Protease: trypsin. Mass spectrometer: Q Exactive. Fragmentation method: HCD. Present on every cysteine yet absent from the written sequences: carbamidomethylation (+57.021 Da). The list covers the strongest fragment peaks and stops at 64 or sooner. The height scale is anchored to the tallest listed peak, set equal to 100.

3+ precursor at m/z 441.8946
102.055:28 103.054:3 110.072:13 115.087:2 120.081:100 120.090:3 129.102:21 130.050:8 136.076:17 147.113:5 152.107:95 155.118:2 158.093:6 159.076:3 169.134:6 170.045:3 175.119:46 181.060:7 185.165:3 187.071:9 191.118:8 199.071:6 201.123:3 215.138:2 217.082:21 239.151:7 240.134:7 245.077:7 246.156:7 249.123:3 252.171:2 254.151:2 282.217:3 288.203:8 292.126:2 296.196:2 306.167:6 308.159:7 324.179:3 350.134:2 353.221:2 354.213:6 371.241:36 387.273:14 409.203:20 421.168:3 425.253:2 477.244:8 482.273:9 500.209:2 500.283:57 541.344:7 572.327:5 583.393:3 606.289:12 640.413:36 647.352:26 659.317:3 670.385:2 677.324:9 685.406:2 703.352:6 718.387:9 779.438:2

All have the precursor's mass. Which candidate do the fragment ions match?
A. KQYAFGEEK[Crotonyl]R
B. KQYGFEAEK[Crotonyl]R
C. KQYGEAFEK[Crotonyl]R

Answer: C
Matches among the b and y ions: 3 for A, 4 for B and 9 for C.

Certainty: firm
Ions assigned: 120.081 -> b2-H2O(2+), 500.283 -> y3, 175.119 -> y1, 371.241 -> y2, 102.055 -> imm. E, 647.352 -> y4, 136.076 -> imm. Y, 606.289 -> b5, 482.273 -> y3-H2O, 718.387 -> y5, 677.324 -> b6, 187.071 -> int(GE), 477.244 -> b4, 239.151 -> b2-H2O, 240.134 -> b2-NH3, 354.213 -> y2-NH3, 158.093 -> y1-NH3, 324.179 -> y4(2+), 659.317 -> b6-H2O, 159.076 -> int(GE-CO), 350.134 -> int(YGE)